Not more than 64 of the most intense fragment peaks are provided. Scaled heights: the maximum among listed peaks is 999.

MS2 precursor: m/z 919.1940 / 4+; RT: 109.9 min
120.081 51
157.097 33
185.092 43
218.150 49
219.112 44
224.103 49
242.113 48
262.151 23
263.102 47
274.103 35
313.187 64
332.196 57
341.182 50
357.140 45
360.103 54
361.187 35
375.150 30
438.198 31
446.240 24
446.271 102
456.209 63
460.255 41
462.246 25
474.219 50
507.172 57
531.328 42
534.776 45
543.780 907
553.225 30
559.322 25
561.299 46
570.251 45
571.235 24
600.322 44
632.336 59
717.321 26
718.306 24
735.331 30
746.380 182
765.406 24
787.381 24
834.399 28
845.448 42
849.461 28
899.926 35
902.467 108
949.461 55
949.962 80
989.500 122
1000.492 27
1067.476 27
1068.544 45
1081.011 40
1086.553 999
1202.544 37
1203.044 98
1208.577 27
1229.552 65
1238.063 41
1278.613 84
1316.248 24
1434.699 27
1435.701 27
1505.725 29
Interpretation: SGETVNFVNNAGFPHNIVFDEDAIPSGVNADAISR
P(correct): 0.99
PTMs: none; Precursor mass error: +0.7 ppm; Organism: Chlamydomonas reinhardtii; Precursor neutral mass: 3672.747 Da
Peak identities:
120.081 51 Imm-F
157.097 33 internal-GV
185.092 43 internal-PS
218.150 49 n/a
219.112 44 n/a
224.103 49 internal-PSG-H2O
242.113 48 internal-PSG
262.151 23 y2
263.102 47 internal-FD
274.103 35 b3
313.187 64 n/a
332.196 57 n/a
341.182 50 internal-PSGV
357.140 45 b4-H2O
360.103 54 internal-DED
361.187 35 internal-VNF
375.150 30 b4
438.198 31 n/a
446.240 24 n/a
446.271 102 y4
456.209 63 b5-H2O
460.255 41 internal-VNFV
462.246 25 internal-PHNI
474.219 50 b5
507.172 57 internal-FDED
531.328 42 n/a
534.776 45 y11-H2O^2
543.780 907 y11^2
553.225 30 n/a
559.322 25 n/a
561.299 46 y5
570.251 45 b6-H2O
571.235 24 b6-NH3
600.322 44 y12^2
632.336 59 y6
717.321 26 b7-H2O
718.306 24 b7-NH3
735.331 30 b7
746.380 182 y7
765.406 24 n/a
787.381 24 n/a
834.399 28 b8
845.448 42 y8
849.461 28 n/a
899.926 35 b17^2
902.467 108 y9
949.461 55 b18^2
949.962 80 b18^2 13C
989.500 122 y10
1000.492 27 n/a
1067.476 27 n/a
1068.544 45 y11-H2O
1081.011 40 n/a
1086.553 999 y11
1202.544 37 b22^2
1203.044 98 b22^2 13C
1208.577 27 n/a
1229.552 65 b23-NH3^2
1238.063 41 b23^2
1278.613 84 n/a
1316.248 24 n/a
1434.699 27 n/a
1435.701 27 n/a
1505.725 29 n/a

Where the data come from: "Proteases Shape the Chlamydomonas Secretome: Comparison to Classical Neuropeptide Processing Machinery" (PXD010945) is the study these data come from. Organism: Chlamydomonas reinhardtii. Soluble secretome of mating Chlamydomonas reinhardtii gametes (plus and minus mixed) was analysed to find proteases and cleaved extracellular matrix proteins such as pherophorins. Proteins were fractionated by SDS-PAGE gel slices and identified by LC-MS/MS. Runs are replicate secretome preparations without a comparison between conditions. Recorded for this sample: material: soluble secretome of mating gametes; extract: SDS-PAGE gel slice, tryptic digest. Digestion: trypsin. Measured on Orbitrap Fusion.